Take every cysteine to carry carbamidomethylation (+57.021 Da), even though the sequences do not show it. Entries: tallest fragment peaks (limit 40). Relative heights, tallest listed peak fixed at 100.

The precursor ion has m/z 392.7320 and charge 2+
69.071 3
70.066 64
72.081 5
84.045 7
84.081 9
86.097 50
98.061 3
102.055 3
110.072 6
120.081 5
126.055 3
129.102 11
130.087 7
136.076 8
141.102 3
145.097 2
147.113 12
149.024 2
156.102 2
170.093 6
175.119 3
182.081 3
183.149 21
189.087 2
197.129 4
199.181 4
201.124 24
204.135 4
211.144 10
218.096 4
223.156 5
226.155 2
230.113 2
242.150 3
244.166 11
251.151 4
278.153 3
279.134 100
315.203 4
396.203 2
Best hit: DIIQAPK
ID confidence: 0.80
Neutral mass: 783.449 Da
Peaks accounted for:
- imm. P, 70.066
- imm. Q-NH3, 84.045
- imm. K-NH3, 84.081
- imm. L/I, 86.097
- y1-H2O+, 129.102
- y1-NH3+, 130.087
- y1+, 147.113
- a2+, 201.124
- y2-H2O+, 226.155
- internal-IQ, 242.150
- y2+, 244.166
- y3+, 315.203

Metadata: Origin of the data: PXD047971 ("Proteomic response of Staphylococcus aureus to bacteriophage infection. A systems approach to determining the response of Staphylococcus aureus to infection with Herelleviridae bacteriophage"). Taxonomy: Staphylococcus aureus. Conditions of this sample: strain: SA191REV (sequence type 239); material: cells; medium: LB. enzyme=trypsin. The data come from Q Exactive HF.